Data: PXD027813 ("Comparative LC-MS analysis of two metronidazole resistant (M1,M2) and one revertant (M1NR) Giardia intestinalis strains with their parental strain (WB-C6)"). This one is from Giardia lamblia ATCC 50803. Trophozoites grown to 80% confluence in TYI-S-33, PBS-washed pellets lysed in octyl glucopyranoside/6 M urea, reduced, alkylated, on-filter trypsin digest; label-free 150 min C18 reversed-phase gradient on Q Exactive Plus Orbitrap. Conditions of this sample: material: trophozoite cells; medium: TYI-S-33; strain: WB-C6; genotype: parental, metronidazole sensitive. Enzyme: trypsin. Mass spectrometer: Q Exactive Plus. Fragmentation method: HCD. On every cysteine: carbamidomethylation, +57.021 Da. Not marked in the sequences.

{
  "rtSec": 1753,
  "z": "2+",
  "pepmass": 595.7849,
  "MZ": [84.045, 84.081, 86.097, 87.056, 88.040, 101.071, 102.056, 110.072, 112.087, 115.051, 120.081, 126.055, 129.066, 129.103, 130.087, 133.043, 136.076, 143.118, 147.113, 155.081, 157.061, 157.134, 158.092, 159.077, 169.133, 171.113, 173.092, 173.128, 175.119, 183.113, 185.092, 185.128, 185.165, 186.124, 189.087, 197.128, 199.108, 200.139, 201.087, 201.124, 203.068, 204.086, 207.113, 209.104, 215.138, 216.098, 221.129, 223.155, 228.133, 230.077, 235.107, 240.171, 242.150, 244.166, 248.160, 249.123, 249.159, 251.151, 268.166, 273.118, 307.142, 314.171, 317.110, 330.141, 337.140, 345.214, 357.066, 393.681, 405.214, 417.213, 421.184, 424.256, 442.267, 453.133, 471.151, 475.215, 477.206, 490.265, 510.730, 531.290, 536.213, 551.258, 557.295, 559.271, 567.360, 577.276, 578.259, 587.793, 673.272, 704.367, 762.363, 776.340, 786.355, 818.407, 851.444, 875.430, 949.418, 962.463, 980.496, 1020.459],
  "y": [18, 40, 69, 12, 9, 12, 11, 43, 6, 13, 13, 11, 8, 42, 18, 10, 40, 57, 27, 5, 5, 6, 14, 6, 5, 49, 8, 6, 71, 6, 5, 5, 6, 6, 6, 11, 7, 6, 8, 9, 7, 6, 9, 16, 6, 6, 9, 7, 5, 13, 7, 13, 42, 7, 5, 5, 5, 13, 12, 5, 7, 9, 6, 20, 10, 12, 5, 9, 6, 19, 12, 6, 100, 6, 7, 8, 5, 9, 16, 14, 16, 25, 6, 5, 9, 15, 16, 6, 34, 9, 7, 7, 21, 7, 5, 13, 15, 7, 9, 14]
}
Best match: GLAYLHDNCK (0.99)
Chemical formula: C51H79N15O16S; Precursor mass error: +0.2 ppm; Intensity explained: 44%; Bond coverage: 8 of 9; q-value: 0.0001; From protein: mitogen-activated protein kinase kinase (GL50803_0022165, A8BZ76)
Fragment annotation: [(84.081, "imm(K-NH3)"), (86.097, "imm(L/I)"), (87.056, "imm(N)"), (88.040, "imm(D)"), (110.072, "imm(H)"), (129.103, "y(1)-H2O+"), (130.087, "y(1)-NH3+"), (133.043, "imm(C(cam))"), (136.076, "imm(Y)"), (143.118, "a(2)+"), (147.113, "y(1)+"), (171.113, "b(2)+"), (242.150, "b(3)+"), (307.142, "y(2)+"), (337.140, "y(5)++"), (393.681, "y(6)++"), (405.214, "b(4)+"), (421.184, "y(3)+"), (475.215, "y(7)++"), (510.730, "y(8)++"), (536.213, "y(4)+"), (673.272, "y(5)+"), (786.355, "y(6)+"), (949.418, "y(7)+"), (1020.459, "y(8)+")]
Probably co-isolated: GGDSGNFDPPTK, 2+, precursor 596.27. Ions: b(2)+ 115.051, b(3)+ 230.077, y(2)+ 248.160, b(4)+ 317.110, y(3)+ 345.214, y(4)+ 442.267, y(5)+ 557.295, y(7)+ 818.407, y(8)+ 875.430, y(9)+ 962.463